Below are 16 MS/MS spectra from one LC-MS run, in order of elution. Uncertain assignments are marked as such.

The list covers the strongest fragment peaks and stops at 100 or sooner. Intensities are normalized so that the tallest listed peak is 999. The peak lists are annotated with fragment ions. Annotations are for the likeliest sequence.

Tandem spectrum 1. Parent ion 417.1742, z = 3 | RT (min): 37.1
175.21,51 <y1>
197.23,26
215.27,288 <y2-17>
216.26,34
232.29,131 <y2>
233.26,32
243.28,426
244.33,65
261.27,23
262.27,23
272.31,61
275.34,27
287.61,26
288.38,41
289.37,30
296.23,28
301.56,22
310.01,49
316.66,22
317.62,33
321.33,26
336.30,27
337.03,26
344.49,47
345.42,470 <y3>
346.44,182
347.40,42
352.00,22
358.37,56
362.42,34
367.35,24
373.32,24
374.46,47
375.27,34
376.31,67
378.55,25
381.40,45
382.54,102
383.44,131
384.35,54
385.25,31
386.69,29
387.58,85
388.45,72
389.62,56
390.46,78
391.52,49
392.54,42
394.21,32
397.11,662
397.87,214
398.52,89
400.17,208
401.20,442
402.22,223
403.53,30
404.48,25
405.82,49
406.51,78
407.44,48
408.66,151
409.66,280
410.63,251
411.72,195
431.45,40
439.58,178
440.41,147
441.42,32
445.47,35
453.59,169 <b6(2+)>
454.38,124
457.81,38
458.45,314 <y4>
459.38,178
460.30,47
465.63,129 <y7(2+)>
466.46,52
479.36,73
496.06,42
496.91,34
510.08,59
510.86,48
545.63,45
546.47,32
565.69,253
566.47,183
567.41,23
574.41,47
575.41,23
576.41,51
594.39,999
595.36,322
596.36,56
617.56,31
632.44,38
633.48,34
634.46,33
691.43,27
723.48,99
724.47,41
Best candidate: C(+57.02)C(+57.02)HC(+71.04)C(+57.02)LLGR [90%]

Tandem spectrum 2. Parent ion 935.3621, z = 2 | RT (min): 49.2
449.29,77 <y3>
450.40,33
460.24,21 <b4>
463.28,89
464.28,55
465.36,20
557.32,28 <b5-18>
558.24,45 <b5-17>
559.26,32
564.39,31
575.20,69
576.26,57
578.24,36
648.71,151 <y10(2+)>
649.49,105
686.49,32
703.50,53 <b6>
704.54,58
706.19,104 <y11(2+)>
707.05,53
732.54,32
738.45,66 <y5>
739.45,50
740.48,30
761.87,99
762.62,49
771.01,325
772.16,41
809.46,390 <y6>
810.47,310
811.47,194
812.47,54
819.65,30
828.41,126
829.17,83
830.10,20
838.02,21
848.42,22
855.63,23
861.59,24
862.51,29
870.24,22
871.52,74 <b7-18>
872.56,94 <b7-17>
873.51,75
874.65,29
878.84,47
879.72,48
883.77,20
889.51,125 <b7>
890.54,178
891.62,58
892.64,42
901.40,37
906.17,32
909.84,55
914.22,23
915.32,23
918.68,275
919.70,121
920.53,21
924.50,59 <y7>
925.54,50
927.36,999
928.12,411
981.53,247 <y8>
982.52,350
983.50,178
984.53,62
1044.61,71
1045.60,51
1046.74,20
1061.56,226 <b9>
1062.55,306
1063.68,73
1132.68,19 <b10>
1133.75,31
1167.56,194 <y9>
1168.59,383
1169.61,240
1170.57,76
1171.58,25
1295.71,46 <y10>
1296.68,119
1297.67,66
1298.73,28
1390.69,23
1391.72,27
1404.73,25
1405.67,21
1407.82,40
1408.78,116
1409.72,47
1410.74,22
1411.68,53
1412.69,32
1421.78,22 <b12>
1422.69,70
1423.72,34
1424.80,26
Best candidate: NTDEDKWGDAC(+57.02)D(+14.02)NC(+57.02)R [80%] or NTDEDKWGDAC(+57.02)DNC(+57.02)R(+14.02) [10%]
The fragments leave the site open.

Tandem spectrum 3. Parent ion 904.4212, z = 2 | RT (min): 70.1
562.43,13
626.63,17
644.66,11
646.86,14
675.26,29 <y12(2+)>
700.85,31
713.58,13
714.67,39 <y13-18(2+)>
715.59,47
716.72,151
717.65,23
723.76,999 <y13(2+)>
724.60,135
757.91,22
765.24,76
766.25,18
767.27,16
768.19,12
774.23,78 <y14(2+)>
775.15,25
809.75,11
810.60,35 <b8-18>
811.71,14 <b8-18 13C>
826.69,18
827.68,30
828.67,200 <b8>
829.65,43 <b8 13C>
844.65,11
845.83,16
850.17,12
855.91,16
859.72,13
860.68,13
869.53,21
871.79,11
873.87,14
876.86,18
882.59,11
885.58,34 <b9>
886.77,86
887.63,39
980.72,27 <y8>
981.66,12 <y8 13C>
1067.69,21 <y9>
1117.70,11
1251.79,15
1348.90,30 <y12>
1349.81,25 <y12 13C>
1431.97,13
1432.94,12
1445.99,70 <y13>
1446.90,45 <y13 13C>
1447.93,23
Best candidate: C(+57.02)TTPPPSSGPTYQC(+71.04)LK [70%]

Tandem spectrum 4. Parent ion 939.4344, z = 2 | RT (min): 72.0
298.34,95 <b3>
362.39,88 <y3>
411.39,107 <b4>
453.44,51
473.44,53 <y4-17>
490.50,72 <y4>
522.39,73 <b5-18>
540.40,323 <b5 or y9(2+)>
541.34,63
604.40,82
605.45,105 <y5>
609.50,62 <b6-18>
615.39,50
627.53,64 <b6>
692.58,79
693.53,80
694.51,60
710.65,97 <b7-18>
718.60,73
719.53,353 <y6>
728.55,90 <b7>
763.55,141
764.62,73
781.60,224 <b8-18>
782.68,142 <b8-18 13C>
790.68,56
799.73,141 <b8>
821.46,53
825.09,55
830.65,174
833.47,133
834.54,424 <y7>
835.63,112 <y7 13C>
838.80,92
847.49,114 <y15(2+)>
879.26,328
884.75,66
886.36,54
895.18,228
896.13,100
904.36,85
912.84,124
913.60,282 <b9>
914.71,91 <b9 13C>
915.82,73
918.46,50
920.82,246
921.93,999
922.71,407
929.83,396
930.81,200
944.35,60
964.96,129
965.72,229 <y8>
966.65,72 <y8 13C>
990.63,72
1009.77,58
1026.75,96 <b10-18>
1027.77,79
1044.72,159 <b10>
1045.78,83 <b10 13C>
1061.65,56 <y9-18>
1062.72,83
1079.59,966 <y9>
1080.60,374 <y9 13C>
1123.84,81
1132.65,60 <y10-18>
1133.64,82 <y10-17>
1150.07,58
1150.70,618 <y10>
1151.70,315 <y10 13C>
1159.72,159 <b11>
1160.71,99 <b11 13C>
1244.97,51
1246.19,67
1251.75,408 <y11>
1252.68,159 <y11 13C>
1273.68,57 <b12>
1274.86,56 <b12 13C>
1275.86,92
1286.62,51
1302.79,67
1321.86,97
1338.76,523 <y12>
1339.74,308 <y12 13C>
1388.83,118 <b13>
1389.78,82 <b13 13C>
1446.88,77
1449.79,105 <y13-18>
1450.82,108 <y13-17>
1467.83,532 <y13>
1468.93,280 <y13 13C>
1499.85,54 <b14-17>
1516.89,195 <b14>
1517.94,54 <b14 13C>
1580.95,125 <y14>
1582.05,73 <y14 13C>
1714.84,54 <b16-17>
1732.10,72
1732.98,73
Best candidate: SPLIESTANMDNN(+0.98)QSQK [50%] or SPLIESTANMDN(+0.98)NQSQK [40%] or SPLIESTANMDNNQ(+0.98)SQK [5%]
The fragments leave the site open.

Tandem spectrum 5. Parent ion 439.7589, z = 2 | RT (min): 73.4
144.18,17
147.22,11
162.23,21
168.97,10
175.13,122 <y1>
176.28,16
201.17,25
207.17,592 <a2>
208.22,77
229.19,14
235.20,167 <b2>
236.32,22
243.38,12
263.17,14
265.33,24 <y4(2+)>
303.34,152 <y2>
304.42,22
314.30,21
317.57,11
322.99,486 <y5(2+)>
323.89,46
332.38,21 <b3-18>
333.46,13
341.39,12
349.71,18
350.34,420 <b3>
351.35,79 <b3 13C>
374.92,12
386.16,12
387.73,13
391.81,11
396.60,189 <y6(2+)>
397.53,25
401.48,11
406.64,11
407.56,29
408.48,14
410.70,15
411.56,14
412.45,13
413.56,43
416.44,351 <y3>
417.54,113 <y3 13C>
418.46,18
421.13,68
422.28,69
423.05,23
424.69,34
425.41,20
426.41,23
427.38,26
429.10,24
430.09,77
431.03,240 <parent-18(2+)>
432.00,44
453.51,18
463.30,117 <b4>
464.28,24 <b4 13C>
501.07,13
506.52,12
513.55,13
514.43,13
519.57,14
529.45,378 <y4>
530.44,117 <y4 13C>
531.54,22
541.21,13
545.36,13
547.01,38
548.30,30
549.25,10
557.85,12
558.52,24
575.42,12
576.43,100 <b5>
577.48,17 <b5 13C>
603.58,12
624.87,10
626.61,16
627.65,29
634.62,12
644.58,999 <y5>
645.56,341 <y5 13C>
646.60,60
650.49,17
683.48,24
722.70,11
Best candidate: SFDIIKR [99%]

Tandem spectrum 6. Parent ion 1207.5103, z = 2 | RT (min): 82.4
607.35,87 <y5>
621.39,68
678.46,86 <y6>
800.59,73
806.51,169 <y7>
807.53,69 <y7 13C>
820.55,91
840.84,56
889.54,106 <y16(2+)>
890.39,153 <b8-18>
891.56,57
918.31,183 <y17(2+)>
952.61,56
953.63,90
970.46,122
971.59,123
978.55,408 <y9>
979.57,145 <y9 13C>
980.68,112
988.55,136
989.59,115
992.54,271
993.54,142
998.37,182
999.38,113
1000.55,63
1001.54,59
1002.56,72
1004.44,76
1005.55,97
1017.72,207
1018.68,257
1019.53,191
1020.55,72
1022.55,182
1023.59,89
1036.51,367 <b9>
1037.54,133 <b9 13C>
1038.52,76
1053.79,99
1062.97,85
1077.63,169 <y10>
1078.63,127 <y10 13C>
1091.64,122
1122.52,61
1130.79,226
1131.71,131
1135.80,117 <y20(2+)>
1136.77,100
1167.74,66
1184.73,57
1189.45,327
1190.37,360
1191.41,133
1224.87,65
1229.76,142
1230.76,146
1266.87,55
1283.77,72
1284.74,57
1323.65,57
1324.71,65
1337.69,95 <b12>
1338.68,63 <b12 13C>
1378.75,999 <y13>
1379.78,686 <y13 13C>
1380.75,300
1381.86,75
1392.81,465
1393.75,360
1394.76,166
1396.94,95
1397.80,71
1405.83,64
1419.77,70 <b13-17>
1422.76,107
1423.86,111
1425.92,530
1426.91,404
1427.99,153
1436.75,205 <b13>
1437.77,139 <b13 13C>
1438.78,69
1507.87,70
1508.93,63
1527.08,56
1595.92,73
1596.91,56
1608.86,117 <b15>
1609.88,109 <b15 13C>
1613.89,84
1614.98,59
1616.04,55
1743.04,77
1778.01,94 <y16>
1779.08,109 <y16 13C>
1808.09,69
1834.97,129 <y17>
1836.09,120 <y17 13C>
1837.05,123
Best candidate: GSFQC(+57.02)GPC(+71.04)QPGFVGDQASGC(+57.02)QR [75%]

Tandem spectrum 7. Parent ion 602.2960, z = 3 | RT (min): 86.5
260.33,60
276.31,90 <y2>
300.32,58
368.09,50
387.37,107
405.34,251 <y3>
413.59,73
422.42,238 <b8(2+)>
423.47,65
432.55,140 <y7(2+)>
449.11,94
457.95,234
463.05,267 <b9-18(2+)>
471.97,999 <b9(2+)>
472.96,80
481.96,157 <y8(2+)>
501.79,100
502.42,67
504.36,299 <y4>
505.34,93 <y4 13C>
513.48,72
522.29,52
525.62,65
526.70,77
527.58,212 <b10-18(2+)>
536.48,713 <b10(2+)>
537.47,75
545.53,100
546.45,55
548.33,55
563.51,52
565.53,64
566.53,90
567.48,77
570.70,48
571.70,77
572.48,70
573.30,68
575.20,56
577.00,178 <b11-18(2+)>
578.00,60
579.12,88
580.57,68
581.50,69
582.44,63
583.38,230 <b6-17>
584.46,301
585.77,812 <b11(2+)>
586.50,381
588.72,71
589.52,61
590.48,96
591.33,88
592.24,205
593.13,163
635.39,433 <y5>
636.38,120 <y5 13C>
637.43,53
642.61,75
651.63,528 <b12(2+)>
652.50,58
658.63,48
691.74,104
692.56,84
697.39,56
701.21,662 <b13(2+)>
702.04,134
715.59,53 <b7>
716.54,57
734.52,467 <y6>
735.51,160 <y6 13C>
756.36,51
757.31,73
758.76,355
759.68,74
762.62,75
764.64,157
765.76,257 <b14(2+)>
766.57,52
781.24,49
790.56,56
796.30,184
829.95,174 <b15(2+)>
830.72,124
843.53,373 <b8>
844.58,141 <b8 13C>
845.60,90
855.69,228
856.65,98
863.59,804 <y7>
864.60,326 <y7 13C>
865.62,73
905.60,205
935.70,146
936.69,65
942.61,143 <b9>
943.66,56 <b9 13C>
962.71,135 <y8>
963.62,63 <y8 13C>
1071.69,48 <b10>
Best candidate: RGSIGEN(+0.98)QVEVMVEEK [70%] or RGSIGENQ(+0.98)VEVMVEEK [20%]
The fragments leave the site open.

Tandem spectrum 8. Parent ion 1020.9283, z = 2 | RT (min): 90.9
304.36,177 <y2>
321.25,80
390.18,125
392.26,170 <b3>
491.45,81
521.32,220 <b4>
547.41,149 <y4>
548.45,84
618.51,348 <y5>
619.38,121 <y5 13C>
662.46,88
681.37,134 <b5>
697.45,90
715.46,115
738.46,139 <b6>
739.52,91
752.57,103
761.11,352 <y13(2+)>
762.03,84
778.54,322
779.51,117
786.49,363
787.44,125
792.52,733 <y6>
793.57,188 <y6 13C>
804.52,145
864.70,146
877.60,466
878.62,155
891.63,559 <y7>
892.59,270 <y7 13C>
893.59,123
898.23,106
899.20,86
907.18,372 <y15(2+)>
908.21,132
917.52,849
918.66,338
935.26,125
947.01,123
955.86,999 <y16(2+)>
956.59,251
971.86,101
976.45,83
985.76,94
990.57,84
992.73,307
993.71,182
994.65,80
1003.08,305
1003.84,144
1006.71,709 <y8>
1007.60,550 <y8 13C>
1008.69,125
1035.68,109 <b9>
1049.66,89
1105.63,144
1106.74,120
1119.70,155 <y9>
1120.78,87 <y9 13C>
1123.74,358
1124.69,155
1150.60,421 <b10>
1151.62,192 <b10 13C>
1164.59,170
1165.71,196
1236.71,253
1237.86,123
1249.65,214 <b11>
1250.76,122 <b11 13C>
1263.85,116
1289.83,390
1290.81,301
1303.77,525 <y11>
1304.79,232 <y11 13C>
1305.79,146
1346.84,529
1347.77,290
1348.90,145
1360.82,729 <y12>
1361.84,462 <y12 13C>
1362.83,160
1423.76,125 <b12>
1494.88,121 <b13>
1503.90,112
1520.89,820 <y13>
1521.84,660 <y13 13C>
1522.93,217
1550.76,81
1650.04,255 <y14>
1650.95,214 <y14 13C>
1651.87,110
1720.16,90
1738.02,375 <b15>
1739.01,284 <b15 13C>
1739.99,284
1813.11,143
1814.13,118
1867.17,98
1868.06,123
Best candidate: MPYEC(+57.02)GPSLDVC(+71.04)AQDER [90%]

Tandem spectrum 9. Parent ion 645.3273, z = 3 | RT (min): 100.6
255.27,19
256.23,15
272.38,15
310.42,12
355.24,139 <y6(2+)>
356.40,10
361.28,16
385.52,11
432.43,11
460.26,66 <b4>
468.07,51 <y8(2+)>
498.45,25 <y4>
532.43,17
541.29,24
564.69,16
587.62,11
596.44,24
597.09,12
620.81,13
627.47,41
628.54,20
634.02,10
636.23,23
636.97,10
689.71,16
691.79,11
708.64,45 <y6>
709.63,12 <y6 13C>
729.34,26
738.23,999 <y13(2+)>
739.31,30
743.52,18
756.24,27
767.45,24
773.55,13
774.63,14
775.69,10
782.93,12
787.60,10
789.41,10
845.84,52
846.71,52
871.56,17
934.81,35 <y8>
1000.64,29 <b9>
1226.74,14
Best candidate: GEC(+71.04)VPGEQEPEPILIPR [70%]

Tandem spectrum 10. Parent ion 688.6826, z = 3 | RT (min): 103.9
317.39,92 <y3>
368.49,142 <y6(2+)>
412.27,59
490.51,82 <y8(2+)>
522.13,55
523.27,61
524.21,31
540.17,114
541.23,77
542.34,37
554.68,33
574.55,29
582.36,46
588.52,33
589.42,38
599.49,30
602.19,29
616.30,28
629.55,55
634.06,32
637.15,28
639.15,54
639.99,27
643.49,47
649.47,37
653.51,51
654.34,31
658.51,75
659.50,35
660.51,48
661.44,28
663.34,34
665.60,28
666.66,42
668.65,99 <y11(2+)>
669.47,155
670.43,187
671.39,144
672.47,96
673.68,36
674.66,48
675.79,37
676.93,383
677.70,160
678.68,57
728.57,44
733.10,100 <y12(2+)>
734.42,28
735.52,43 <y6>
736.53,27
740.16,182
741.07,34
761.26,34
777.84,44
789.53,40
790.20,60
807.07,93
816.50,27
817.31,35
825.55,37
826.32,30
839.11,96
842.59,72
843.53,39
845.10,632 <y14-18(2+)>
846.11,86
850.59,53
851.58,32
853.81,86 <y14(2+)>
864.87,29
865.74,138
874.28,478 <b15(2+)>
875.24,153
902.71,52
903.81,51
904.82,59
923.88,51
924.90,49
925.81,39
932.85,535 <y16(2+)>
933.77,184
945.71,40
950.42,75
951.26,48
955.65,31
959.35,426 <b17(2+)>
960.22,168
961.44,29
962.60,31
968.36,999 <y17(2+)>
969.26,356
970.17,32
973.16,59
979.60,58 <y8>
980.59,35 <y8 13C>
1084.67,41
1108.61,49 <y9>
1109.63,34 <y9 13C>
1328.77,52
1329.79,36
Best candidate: KAGTQIEN(+0.98)IEEDFRDGLK [80%] or KAGTQIENIEEDFRDGLK at M+1 [10%]
Deamidation and a 13C precursor both add about 1 Da.

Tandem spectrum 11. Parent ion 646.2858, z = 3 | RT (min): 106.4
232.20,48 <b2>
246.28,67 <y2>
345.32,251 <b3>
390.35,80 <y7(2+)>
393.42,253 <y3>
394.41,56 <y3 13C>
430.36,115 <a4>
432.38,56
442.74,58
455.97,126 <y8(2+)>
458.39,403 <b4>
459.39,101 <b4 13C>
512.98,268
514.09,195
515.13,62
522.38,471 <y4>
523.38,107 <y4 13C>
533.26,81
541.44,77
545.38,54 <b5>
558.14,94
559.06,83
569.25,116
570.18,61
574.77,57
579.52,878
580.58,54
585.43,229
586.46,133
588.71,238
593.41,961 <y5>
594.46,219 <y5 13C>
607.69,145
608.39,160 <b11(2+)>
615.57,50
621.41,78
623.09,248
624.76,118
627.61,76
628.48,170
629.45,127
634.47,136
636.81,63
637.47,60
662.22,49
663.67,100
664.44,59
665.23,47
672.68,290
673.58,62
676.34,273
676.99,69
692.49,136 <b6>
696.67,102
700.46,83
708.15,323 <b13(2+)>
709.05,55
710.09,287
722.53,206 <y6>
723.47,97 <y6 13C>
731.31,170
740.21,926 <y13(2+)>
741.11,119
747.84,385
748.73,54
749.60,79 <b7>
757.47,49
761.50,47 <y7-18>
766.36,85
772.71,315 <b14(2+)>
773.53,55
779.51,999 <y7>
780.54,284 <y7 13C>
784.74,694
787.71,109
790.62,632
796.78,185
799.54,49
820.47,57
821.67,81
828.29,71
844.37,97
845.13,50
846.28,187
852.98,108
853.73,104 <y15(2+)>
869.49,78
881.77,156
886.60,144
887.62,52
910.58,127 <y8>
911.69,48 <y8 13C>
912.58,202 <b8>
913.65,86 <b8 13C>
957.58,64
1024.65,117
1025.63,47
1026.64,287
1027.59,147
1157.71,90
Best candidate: AC(+57.02)LISM(+15.99)GYN(+0.98)MGEAEFAR [75%] or AC(+57.02)LISM(+15.99)GYNMGEAEFAR at M+1 [10%]
Deamidation and a 13C precursor both add about 1 Da.

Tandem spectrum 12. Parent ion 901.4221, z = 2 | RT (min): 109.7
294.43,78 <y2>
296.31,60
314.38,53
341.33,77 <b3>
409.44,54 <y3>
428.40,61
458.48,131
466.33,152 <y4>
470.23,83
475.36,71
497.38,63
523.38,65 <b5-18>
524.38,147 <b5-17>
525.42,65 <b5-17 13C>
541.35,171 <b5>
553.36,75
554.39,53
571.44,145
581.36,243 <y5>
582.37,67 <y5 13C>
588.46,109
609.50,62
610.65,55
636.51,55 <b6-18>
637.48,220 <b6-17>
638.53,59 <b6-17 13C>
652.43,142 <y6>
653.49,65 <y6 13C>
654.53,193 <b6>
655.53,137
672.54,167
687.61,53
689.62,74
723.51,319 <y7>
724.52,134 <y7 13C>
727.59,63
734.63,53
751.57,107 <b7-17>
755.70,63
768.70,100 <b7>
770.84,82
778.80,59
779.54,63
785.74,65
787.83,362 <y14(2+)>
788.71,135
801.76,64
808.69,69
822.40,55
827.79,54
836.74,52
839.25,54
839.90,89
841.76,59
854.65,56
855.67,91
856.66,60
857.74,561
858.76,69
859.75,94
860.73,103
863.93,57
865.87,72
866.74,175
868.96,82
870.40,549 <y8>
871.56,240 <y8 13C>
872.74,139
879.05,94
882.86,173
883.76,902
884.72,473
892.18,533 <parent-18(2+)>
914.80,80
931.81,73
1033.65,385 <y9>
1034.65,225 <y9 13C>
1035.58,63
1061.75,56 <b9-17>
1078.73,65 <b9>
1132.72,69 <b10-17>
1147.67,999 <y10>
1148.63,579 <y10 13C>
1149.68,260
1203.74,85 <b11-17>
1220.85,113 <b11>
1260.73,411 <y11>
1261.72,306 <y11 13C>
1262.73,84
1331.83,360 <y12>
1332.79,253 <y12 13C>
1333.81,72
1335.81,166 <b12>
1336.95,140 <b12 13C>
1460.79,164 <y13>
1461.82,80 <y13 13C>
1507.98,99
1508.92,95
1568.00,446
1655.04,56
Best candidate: LNLEAINYM(+15.99)AADGDFK at M+1 [90%]

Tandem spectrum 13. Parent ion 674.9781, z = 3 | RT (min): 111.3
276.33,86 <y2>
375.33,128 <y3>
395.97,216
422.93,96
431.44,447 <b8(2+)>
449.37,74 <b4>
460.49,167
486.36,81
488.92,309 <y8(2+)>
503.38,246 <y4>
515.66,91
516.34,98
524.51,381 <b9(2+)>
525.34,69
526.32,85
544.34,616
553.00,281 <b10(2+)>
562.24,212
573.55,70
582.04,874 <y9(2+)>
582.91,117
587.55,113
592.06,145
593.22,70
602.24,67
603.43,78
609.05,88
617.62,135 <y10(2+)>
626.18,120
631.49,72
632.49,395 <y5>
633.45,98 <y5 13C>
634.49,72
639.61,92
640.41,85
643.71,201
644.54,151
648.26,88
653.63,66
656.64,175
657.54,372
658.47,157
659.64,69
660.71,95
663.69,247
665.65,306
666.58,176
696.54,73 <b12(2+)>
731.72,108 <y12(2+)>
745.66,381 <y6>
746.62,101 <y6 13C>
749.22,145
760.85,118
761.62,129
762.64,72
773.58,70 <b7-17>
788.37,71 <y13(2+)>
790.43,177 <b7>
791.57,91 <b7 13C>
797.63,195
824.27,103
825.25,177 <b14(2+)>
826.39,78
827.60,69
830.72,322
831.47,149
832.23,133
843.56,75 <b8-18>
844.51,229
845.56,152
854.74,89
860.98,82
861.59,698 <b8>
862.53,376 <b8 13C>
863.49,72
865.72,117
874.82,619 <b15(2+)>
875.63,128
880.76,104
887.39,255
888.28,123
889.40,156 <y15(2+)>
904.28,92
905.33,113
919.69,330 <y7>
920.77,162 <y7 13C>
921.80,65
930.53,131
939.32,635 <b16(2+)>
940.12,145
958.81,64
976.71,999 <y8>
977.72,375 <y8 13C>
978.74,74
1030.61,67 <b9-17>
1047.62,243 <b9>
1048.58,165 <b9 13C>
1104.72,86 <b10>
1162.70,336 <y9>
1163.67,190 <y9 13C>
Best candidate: M(+15.99)VSDINNAWGC(+71.04)LEQVEK [90%]

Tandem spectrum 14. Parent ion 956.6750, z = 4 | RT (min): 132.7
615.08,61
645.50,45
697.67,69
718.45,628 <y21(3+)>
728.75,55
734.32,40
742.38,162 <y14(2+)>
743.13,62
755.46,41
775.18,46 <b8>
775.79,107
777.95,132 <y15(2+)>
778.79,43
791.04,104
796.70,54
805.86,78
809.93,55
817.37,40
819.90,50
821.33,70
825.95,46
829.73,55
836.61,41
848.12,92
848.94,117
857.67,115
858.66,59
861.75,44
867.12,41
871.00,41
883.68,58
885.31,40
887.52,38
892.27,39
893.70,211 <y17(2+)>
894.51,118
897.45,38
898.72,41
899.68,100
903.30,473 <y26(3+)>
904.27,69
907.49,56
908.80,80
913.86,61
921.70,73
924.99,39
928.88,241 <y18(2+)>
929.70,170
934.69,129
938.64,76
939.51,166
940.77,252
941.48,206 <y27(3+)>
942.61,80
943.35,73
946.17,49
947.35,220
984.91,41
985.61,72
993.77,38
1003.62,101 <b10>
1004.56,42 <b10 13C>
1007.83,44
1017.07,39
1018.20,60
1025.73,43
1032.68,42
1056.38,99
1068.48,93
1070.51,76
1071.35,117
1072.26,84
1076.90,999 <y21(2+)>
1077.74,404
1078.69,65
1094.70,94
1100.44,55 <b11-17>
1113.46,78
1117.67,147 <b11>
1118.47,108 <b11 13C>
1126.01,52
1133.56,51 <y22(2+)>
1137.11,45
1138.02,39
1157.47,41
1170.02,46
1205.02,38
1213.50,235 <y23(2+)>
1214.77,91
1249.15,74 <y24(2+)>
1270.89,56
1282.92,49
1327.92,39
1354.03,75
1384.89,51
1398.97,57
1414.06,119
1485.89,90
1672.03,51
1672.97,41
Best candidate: GDQDAGAC(+57.02)EVNPLAC(+57.02)LPQAAAC(+57.02)APDLPAFSHGGFSHN(+0.98) [55%]

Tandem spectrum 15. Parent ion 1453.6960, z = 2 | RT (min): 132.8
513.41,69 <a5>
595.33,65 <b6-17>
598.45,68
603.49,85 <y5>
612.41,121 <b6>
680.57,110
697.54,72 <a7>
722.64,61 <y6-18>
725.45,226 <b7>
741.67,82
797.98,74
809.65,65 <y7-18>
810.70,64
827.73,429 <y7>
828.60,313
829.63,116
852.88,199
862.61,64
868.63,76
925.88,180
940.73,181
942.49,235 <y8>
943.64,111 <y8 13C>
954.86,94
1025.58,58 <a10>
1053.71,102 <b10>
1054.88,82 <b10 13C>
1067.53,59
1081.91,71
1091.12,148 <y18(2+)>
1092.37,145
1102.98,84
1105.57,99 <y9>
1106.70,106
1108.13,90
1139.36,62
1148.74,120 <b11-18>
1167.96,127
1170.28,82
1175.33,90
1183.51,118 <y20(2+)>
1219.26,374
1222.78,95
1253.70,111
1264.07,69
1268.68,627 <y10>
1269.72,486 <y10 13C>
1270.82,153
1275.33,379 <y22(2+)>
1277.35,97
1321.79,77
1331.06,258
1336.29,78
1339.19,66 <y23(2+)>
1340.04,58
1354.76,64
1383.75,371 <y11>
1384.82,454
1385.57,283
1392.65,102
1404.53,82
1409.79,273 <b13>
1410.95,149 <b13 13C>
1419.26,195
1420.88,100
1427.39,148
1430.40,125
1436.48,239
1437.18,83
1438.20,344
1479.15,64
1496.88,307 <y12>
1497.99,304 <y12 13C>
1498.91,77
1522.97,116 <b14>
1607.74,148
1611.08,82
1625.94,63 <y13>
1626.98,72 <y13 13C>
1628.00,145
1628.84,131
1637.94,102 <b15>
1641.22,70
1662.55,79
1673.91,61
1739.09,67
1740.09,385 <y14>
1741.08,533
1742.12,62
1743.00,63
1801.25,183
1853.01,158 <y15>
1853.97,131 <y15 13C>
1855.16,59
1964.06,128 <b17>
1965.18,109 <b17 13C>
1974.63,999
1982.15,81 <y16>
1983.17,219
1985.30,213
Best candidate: VEQIAAIAQELNELDYYDSHNVNTR at M+1 [40%] or VEQIAAIAQELNELDYYDSHN(+0.98)VNTR [20%] or VEQIAAIAQELNELDYYDSHNVN(+0.98)TR [15%]

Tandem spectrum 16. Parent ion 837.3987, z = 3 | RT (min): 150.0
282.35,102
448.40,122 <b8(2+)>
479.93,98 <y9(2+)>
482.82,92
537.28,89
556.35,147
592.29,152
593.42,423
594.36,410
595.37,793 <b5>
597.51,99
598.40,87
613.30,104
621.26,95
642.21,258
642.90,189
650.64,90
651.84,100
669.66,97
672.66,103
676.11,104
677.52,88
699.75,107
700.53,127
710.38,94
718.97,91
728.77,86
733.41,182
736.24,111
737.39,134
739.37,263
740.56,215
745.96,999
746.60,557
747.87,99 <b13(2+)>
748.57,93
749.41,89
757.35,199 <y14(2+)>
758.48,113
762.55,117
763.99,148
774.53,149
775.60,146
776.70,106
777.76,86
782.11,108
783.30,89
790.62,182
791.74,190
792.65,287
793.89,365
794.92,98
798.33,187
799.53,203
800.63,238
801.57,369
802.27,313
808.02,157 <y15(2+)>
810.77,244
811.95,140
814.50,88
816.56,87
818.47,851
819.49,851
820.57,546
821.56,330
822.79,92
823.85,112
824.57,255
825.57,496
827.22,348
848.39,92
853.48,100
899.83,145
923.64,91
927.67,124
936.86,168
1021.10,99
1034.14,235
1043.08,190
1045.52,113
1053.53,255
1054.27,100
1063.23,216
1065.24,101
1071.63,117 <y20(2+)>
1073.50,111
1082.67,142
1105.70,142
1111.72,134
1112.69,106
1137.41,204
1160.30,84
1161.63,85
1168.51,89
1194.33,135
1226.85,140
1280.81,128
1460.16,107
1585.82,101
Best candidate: HTEKVQDGTLC(+57.02)QPGAPDIC(+57.02)VAGR at M+1 [30%] or HTEKVQ(+0.98)DGTLC(+57.02)QPGAPDIC(+57.02)VAGR [25%] or HTEKVQDGTLC(+57.02)Q(+0.98)PGAPDIC(+57.02)VAGR [5%]
Deamidation and a 13C precursor both add about 1 Da.

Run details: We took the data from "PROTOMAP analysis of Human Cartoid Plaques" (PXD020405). Source species: Homo sapiens. 100 µg protein extract separated on 10% SDS-PAGE; each lane cut into 22 bands, in-gel trypsin digestion; label-free LC-MS/MS on LTQ or LTQ Orbitrap Velos. Recorded for this sample: material: carotid atherosclerotic plaque tissue; clinical group: carotid atherosclerosis; method: SDS-PAGE in-gel tryptic digest, label-free LC-MS/MS; fraction: gel band 5. The protein sample was treated with trypsin for digestion. Precursors were fragmented using CID. Fragments were measured at unit resolution, so match them within 0.5 m/z.